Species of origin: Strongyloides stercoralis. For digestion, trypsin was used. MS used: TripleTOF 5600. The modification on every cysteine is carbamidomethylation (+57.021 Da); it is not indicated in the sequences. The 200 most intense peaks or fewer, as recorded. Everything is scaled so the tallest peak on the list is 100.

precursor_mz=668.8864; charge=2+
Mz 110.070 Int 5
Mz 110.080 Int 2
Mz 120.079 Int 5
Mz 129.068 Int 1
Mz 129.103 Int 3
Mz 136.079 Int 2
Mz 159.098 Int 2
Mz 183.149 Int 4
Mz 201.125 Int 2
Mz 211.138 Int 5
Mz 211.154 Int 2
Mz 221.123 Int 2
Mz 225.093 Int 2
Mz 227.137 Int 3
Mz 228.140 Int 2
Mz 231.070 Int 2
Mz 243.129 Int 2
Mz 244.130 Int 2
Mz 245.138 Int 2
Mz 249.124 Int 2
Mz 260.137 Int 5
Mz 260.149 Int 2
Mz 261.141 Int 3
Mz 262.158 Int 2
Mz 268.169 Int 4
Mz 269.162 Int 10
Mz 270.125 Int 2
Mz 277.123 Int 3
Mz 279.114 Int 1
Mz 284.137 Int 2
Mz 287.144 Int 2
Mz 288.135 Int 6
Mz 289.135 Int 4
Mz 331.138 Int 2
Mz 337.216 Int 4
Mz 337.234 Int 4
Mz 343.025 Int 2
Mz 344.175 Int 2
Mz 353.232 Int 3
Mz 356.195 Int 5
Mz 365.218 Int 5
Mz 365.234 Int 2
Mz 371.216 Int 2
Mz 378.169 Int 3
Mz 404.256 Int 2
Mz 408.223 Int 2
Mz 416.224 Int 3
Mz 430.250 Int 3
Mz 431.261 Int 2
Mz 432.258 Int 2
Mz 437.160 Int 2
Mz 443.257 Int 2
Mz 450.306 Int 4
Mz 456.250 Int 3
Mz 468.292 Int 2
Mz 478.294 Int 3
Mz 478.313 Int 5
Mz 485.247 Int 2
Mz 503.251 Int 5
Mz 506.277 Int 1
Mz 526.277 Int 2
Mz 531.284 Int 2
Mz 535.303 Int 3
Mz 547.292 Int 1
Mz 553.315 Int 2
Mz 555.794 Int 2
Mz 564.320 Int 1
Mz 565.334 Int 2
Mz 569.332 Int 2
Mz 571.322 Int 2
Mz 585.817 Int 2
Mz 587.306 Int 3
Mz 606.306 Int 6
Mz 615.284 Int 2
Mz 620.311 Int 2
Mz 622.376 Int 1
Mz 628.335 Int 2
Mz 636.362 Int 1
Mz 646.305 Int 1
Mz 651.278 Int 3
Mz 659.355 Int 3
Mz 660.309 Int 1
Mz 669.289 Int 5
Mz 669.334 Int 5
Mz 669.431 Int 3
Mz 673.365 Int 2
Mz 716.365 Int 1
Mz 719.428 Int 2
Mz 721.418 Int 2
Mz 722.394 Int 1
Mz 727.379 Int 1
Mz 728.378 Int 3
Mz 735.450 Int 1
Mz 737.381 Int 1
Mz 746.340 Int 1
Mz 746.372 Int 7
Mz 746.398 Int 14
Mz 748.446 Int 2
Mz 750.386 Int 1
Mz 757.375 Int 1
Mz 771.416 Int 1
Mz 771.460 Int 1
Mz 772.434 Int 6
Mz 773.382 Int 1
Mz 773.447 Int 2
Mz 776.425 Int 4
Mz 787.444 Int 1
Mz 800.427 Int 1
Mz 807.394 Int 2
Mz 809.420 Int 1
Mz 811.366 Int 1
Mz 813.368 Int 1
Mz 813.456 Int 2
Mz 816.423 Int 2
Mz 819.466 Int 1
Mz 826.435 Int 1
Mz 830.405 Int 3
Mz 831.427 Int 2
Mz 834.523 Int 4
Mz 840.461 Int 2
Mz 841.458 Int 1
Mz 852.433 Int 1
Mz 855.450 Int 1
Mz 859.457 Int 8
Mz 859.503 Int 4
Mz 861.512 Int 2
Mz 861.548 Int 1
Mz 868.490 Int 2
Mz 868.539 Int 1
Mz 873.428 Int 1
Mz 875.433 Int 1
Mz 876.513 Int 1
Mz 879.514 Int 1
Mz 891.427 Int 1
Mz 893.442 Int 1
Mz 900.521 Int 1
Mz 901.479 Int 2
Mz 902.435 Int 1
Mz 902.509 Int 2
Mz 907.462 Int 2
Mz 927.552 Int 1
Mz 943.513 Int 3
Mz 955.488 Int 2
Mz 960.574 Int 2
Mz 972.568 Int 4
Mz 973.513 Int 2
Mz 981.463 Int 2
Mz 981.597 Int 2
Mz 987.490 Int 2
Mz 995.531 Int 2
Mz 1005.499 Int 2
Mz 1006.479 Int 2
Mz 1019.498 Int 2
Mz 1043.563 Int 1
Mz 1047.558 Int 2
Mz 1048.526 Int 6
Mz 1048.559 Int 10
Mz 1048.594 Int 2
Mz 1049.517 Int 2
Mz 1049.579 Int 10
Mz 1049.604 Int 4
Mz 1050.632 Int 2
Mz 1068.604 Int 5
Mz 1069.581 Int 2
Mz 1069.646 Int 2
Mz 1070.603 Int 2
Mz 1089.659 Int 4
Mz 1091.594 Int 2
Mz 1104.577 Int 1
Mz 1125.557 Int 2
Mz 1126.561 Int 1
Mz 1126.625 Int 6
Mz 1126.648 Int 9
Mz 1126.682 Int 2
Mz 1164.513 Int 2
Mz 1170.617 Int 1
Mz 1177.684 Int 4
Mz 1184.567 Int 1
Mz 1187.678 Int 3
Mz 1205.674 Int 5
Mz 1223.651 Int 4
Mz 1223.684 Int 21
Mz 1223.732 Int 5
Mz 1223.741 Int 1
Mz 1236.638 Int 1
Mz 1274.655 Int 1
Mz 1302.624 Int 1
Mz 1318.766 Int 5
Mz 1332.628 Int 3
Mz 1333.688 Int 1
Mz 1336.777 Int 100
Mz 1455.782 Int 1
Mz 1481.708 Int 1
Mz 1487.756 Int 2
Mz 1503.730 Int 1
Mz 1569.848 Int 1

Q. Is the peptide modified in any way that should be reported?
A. Modifications to report: none.

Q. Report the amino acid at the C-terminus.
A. L/I (leucine or isoleucine).

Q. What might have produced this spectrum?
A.
1. IPGPLISGVFSHL [0.99]

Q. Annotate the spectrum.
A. y(2) = 269.16, y(3) = 356.20, y(4) = 503.25, y(6) = 659.36, y(7) = 746.37, y(8) = 859.46, y(9) = 972.57, y(10)++ = 535.30, y(11) = 1126.63, y(12) = 1223.68, b(3) = 268.17, b(4) = 365.22, b(5) = 478.29, b(8) = 735.45, b(9) = 834.52, b(10) = 981.60, b(11) = 1068.60, b(12) = 1205.67, y(4)-H2O = 485.25, y(7)-H2O = 728.38, b(12)-H2O = 1187.68, a(2) = 183.15, a(5) = 450.31, int(SGV) = 244.13, int(PGPLIS) = 565.33, immonium H = 110.07, immonium F = 120.08